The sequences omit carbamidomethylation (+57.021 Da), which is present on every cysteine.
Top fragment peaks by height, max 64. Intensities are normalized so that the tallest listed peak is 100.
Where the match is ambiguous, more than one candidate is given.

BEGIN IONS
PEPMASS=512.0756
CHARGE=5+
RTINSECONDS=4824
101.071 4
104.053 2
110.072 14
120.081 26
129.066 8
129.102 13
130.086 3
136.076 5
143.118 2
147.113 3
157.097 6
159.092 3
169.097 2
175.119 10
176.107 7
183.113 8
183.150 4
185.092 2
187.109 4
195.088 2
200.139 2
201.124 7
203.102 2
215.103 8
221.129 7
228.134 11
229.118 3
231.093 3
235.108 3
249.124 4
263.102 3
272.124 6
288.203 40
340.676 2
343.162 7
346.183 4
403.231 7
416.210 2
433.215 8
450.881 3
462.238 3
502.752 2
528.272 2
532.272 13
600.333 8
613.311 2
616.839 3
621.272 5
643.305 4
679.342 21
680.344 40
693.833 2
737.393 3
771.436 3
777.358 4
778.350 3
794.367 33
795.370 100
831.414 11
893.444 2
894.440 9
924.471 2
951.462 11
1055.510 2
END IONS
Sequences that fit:
  LDINKVNIHGGAVSLGHPIGMSGNR - 0.90
Modified residues: none
Chemical formula: C109H182N36O33S
Precursor mass error: +1.0 ppm
Explained intensity: 13%
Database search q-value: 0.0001
Measured neutral mass: 2555.342 Da
Fragment assignments: immonium M 104.053, immonium H 110.072, y(1)+ 175.119, a(2)+ 201.124, b(2)+ 229.118, y(3)+ 346.183, y(8)++ 416.210, y(4)+ 433.215, y(12)++ 613.311, b(12)++ 616.839, y(6)+ 621.272, y(8)+ 831.414

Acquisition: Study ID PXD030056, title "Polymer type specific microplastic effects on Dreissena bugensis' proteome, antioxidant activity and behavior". Sample from Dreissena rostriformis bugensis. Digestive gland lysed in urea/thiourea/CHAPS buffer, sonicated, reduced, alkylated and trypsin-digested in solution; nano-LC on PepMap C18 (50 cm) with 170 min gradient; Q Exactive HF-X data-dependent acquisition, top 15. Experimental condition: material: digestive gland. Peptides were produced with trypsin as the protease. The instrument used was Q Exactive HF-X.